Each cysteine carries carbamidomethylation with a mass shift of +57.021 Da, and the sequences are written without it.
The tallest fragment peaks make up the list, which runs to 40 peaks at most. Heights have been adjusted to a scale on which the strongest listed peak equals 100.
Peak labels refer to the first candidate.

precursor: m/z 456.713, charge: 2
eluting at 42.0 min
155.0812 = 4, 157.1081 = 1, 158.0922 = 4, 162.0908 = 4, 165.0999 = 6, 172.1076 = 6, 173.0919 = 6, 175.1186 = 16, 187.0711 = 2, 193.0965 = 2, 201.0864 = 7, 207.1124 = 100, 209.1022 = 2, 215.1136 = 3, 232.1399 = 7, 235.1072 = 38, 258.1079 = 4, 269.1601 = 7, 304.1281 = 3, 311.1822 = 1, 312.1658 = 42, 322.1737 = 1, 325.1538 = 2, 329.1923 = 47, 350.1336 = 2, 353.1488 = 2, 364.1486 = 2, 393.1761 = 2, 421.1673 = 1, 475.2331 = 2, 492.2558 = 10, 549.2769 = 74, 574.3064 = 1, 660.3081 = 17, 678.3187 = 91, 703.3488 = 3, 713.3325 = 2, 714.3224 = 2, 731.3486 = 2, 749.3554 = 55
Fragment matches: [(175.1186, "y1 +R"), (232.1399, "y2 +G"), (329.1923, "y3 +P"), (492.2558, "y4 +Y"), (549.2769, "y5 +G"), (678.3187, "y6 +E"), (749.3554, "y7 +A"), (235.1072, "b2 +YA"), (364.1486, "b3 +E"), (421.1673, "b4 +G"), (157.1081, "y1-H2O"), (158.0922, "y1-NH3"), (215.1136, "y2-NH3"), (311.1822, "y3-H2O"), (312.1658, "y3-NH3"), (475.2331, "y4-NH3"), (660.3081, "y6-H2O"), (731.3486, "y7-H2O"), (207.1124, "a2"), (393.1761, "a4"), (155.0812, "int PG"), (173.0919, "int AE-CO"), (187.0711, "int EG"), (201.0864, "int AE"), (258.1079, "int AEG"), (350.1336, "int EGY")]
Candidates, best first:
  YAEGYPGR (confidence 0.99)
Modified residues: none | Formula: C41H57N11O13 | Calculated monoisotopic mass: 911.4137 Da | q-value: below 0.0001 | Protein: Serine hydroxymethyltransferase (glyA1, Q5LPA8) | Position in protein: 62-69 | Precursor neutral mass: 911.411 Da | Residues whose order the peaks leave open: none

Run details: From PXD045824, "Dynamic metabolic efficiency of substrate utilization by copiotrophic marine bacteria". The study covers Alteromonas macleodii and Ruegeria pomeroyi DSS-3. Recorded for this sample: strain: DSS-3; material: cells; medium: acetate. Peptides were produced with trypsin as the protease. MS used: Orbitrap Fusion.